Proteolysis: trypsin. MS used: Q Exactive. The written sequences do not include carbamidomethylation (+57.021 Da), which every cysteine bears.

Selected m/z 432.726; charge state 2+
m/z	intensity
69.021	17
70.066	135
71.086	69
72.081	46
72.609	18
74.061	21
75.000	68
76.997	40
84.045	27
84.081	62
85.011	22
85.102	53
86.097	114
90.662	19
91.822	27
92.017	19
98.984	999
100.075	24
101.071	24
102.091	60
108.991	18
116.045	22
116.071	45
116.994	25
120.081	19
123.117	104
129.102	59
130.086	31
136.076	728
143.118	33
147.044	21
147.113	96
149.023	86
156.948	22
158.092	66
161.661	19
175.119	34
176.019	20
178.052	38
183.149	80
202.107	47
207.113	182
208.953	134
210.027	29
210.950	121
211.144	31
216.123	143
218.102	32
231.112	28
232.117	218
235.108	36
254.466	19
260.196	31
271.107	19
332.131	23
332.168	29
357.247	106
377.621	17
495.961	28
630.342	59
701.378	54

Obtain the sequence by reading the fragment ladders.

From precursor m/z 432.726 and charge 2+, the neutral mass comes to 863.437 Da.

y-ion ladder, read starting at the C-terminus, from H2O plus a proton (19.018):
y1 147.113: +128.095 = K
y2 260.196: +113.083 = L/I
y3 357.247: +97.051 = P
y? 630.342: +273.095 = a gap that fits C(+57.02) + L/I, or S + W (order open)
y? 701.378: +71.036 = A
Last y -> MH+ (whole peptide): 163.07 = Y

From these steps alone: YA[gap 273.095]PLK. I and L are not distinguished.

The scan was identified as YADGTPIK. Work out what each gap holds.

DGT weighs 273.096, for the gap of 273.095.
Calculated mass 863.439 Da; observed 863.437 Da.

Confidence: 98%
Annotated peaks: 147.113 -> y1, 260.196 -> y2, 357.247 -> y3, 630.342 -> y6, 701.378 -> y7, 235.108 -> b2, 129.102 -> y1-18, 130.086 -> y1-17, 207.113 -> a2, 70.066 -> Imm-P, 74.061 -> Imm-T, 84.081 -> Imm-K-17, 86.097 -> Imm-L/I, 136.076 -> Imm-Y